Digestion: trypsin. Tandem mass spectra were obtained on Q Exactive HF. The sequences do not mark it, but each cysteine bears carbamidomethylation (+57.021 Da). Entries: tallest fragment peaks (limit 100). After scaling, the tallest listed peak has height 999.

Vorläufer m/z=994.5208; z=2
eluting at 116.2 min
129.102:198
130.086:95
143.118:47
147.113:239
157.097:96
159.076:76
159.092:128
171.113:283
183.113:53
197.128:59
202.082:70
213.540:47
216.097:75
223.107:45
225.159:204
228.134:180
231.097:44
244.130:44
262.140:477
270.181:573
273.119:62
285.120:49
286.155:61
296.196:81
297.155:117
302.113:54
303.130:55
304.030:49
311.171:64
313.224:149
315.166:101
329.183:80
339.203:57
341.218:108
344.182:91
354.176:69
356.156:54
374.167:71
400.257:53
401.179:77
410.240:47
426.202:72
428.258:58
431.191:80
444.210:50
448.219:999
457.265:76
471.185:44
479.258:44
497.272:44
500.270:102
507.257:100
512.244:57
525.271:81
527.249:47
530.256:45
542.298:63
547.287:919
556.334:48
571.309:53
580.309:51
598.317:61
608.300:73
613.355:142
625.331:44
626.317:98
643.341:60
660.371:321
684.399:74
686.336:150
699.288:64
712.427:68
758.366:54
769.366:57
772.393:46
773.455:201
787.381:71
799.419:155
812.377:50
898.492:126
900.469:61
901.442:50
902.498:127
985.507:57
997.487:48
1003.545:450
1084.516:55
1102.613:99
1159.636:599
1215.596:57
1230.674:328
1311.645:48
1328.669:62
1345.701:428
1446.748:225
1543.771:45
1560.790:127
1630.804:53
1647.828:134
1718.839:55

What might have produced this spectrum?
IGVASNTN[+0.9840]AGVTELIVWDK
Estimated probability: 99%

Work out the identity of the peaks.
448.219: y3+; 547.287: y4+; 1159.636: y10+; 270.181: b3+; 262.140: y2+; 1003.545: y8+; 1345.701: y12+; 1230.674: y11+; 660.371: y5+; 171.113: b2+; 147.113: y1+; 1446.748: y13+; 773.455: y6+; 129.102: y1-H2O+; 228.134: internal-GVA; 313.224: a4+; 1647.828: y15+; 159.092: immonium W; 902.498: y7+; 1560.790: y14+; 341.218: b4+; 315.166: internal-GVAS; 1102.613: y9+; 626.317: b7-NH3+; 157.097: internal-GV; 130.086: y1-NH3+; 344.182: internal-TEL; 525.271: b6-NH3+; 329.183: internal-AGVT; 431.191: y3-NH3+; 401.179: internal-VWD; 159.076: internal-AS; 457.265: internal-TELI; 216.097: internal-NT; 374.167: internal-ASNT; 202.082: internal-SN; 542.298: b6+; 273.119: internal-ASN; 1328.669: b14+; 286.155: internal-VW; 900.469: y17-H2O++; 643.341: b7+; 1215.596: b13+; 303.130: internal-SNT; 758.366: b8+; 302.113: internal-WD; 1630.804: y15-NH3+; 812.377: b9-NH3+; 285.120: internal-SNT-H2O; 1311.645: b14-NH3+; 143.118: a2+; 410.240: b5-H2O+; 1543.771: y14-NH3+; 530.256: y4-NH3+; 244.130: y2-H2O+; 625.331: b7-H2O+; 231.097: internal-TE

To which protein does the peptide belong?
Uncharacterized protein (HCBAA847_0761, A0AAI8MMG8), residues 424 to 442.

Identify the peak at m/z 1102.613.
The peak at m/z 1102.613 comes from y9+, that is, the last 9 residues (VTELIVWDK), charge 1+.

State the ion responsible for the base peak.
Ion: y3+. m/z: 448.219. Corresponds to the last 3 residues (WDK), charge 1+.

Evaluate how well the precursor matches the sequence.
The error is +0.4 ppm, given a calculated m/z of 994.5204.